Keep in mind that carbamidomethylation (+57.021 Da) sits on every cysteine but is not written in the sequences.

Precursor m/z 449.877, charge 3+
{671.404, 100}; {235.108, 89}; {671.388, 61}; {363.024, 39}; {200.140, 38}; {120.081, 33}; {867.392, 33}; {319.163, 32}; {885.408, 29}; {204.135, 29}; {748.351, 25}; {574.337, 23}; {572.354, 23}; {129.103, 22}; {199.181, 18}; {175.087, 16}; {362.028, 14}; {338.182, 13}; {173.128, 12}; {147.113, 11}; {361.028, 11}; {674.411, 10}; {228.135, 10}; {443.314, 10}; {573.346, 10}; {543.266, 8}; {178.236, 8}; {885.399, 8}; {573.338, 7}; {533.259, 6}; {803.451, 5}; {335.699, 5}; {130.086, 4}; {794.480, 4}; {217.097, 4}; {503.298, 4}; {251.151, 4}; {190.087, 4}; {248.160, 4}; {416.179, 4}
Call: DFSLHTNVDN[+0.9840]GK
P(correct): 99%
Next best: none
Formula: C57H86N16O22
Cleavages seen: 7 of 11
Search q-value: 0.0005
Protein match: Voltage-dependent anion-selective channel-like isoform X1 (LOC113507651, A0A7E5WZN8)
Taxon: Trichoplusia ni
Assigned peaks:
- 147.113: y1
- 204.135: y2
- 319.163: y3
- 533.259: y5
- 748.351: y7
- 885.408: y8
- 543.266: y10^2+
- 129.103: y1-H2O
- 130.086: y1-NH3
- 416.179: y4-H2O
- 867.392: y8-H2O
- 235.108: a2
- 338.182: internal-SLH
- 120.081: Imm-F

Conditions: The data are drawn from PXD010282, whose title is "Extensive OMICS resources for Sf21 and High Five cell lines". Organisms in this study: Spodoptera frugiperda and Trichoplusia ni. Sample conditions: strain: High Five; material: cells; extract: tryptic peptides, high pH reversed-phase prefractionated; method: MaxQuant Andromeda peak list, HCD FTMS. The proteins underwent trypsin digestion. Multiply charged fragments may be listed at their singly charged m/z, since the data were charge-deconvoluted.